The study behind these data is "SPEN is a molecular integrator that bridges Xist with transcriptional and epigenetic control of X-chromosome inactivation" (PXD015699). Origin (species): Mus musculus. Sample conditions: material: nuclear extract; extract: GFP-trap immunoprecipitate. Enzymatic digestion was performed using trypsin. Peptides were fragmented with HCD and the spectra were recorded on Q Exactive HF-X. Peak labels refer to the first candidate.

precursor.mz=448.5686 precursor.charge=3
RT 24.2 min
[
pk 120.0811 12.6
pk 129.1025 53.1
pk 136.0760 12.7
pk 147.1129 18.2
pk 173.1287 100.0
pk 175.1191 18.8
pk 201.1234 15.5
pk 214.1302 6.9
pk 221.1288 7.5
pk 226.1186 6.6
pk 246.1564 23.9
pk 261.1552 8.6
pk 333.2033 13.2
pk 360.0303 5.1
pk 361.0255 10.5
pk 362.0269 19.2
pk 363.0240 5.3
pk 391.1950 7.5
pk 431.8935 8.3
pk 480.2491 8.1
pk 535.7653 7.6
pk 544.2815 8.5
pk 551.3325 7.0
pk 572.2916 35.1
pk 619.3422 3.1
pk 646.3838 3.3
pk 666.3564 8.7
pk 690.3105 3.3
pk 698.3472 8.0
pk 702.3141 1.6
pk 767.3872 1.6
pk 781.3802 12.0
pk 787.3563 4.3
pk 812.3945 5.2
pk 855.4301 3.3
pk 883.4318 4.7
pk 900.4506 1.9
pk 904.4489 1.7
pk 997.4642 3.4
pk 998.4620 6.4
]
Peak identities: 129.1025 y1-H2O+, 147.1129 y1+, 173.1287 a2+, 201.1234 b2+, 261.1552 y2+, 572.2916 y10++, 690.3105 y6+, 787.3563 y7+, 900.4506 y8+
Best hit: SISRIPEDNANK
Confidence: confident, 99%
Calculated monoisotopic mass: 1342.6841 Da | Explained intensity: 49% | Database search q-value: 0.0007 | Source protein: Wings apart-like protein homolog (Wapl, Q65Z40) | Protein positions: 146-157 | Taxon: Mus musculus | Residues the ladder does not order: S1-I2, S3-R4, E7-A10